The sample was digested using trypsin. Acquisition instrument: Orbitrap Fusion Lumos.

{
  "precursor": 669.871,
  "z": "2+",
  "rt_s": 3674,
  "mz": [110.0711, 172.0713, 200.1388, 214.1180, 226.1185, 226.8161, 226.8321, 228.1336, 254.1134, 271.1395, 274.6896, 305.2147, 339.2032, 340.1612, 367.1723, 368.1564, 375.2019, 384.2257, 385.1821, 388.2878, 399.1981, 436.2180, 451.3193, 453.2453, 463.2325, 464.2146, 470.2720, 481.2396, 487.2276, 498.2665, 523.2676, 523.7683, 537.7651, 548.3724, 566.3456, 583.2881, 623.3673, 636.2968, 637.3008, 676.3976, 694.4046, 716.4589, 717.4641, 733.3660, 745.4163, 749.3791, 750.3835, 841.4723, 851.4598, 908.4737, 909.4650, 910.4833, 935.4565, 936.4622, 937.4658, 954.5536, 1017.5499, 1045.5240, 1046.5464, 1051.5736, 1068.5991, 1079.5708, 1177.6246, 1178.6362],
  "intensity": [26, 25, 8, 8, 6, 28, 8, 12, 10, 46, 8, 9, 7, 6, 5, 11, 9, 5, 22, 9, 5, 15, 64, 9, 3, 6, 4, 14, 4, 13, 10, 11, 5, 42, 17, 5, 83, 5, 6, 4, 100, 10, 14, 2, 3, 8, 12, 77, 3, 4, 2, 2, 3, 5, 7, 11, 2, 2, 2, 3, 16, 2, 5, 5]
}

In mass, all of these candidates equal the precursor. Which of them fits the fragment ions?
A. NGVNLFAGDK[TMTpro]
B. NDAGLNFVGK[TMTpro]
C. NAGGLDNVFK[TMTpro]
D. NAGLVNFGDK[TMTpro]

A (NGVNLFAGDK[TMTpro]).

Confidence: 0.99
Assignments: b2+ (172.0713); NL-CO internal (200.1388); VN internal (214.1180); NL internal (228.1336); b3-NH3+ (254.1134); b3+ (271.1395); whole tag (305.2147); b4-H2O+ (367.1723); b4-NH3+ (368.1564); NLF internal (375.2019); GVNL internal (384.2257); b4+ (385.1821); y1+ (451.3193); a5+ (470.2720); b5-NH3+ (481.2396); b5+ (498.2665); y2+ (566.3456); y3+ (623.3673); y4-H2O+ (676.3976); y4+ (694.4046); y5+ (841.4723); y6+ (954.5536); y7-NH3+ (1051.5736); y7+ (1068.5991)